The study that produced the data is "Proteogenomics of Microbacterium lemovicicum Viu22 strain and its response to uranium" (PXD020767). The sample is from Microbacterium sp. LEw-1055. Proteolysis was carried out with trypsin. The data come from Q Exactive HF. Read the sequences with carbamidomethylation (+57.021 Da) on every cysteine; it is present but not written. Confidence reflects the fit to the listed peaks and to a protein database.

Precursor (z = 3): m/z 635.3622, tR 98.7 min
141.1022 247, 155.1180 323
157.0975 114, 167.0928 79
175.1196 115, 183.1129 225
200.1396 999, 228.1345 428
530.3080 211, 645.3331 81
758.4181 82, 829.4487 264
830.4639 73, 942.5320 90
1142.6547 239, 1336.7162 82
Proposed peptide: NIGVALGHSLLALDNLQR
Match confidence: 0.99
Competing matches: none
Mods: none
Elemental formula: C83H142N26O25
Monoisotopic mass: 1903.0639 Da
Error: +0.4 ppm
Share of listed intensity explained: 74%
Bond coverage: 8 of 17
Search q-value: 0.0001
Observed mass: 1903.065 Da
Order taken from the database: N1-I2, G3-H8, S9-L10, N15-Q17
Marked peaks:
* 200.1396 = a_2
* 228.1345 = b_2
* 829.4487 = y_7
* 1142.6547 = y_10
* 530.3080 = y_4
* 175.1196 = y_1
* 157.0975 = int GV
* 942.5320 = y_8
* 758.4181 = y_6
* 645.3331 = y_5
* 830.4639 = y_16-NH3^2